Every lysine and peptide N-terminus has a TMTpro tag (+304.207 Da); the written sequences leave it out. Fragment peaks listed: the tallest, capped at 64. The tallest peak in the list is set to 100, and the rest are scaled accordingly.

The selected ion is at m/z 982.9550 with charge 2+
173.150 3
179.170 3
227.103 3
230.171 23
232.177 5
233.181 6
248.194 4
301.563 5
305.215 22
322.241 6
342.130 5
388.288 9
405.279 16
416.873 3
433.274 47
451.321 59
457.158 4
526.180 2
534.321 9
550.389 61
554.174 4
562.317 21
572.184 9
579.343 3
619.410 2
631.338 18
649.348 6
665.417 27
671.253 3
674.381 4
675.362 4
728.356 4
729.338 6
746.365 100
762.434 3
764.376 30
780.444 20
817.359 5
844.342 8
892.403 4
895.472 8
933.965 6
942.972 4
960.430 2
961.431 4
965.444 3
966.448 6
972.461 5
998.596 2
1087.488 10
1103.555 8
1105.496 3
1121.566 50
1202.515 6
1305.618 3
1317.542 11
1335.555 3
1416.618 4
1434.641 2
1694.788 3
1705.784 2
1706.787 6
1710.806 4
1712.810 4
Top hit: QES(+79.97)DPEDDDVK (confident, 99%)
Modifications: phosphorylation on S3; Molecular formula: C66[13C]14H128N15[15N]4O35P; Precursor mass error: +2.3 ppm; Bond coverage: 8 of 10; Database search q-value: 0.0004; Species: Mus musculus; Neutral mass: 1963.895 Da; Residues whose order the peaks leave open: S3-D4, P5-E6
Assigned peaks: 451.321 (y1); 550.389 (y2); 665.417 (y3); 780.444 (y4); 895.472 (y5); 1121.566 (y7); 433.274 (b1); 562.317 (b2); 844.342 (b4); 762.434 (y4-H2O); 1103.555 (y7-H2O); 1305.618 (y9-H3PO4); 631.338 (b3-H3PO4); 746.365 (b4-H3PO4); 972.461 (b6-H3PO4); 1087.488 (b7-H3PO4); 1202.515 (b8-H3PO4); 1317.542 (b9-H3PO4); 1416.618 (b10-H3PO4); 405.279 (a1); 534.321 (a2); 933.965 (parent-H3PO4^2); 227.103 (internal PE); 342.130 (internal DPE); 457.158 (internal DPED); 572.184 (internal PEDDD); 671.253 (internal PEDDDV); 305.215 (whole tag)

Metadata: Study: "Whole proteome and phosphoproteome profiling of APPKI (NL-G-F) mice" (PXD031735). This sample is of Mus musculus origin. The sample: material: brain. Proteolysis: trypsin. Instrument = Q Exactive HF; fragmentation = HCD.